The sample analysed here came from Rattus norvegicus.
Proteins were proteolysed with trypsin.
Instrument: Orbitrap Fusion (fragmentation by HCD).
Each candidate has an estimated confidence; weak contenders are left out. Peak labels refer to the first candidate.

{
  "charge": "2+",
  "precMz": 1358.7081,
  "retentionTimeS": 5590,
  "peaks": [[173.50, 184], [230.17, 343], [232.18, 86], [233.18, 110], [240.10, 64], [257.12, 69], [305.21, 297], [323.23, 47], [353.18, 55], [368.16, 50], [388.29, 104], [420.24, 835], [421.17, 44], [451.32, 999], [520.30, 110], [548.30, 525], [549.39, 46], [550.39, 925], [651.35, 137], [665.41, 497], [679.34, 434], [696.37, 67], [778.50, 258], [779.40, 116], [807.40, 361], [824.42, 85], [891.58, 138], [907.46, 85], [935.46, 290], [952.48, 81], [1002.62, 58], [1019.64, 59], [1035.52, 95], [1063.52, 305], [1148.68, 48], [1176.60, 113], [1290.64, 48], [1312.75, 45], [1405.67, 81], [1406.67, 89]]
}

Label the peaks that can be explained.
* 451.32 = y1
* 550.39 = y2
* 420.24 = b1
* 548.30 = b2
* 665.41 = y3
* 679.34 = b3
* 807.40 = b4
* 1063.52 = b6
* 305.21 = intact tag
* 935.46 = b5
* 778.50 = y4
* 891.58 = y5
* 651.35 = a3
* 779.40 = a4
* 1176.60 = b7
* 520.30 = a2
* 1035.52 = a6
* 1406.67 = b9 iso1
* 907.46 = a5
* 1405.67 = b9
* 257.12 = internal-QQ
* 1019.64 = y6
* 1002.62 = y6-17
* 1290.64 = b8
* 1148.68 = y7
* 421.17 = internal-YEQ

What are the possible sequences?
[TMTpro]-DQMQQQLNDYEQLLDVK[TMTpro] - very strong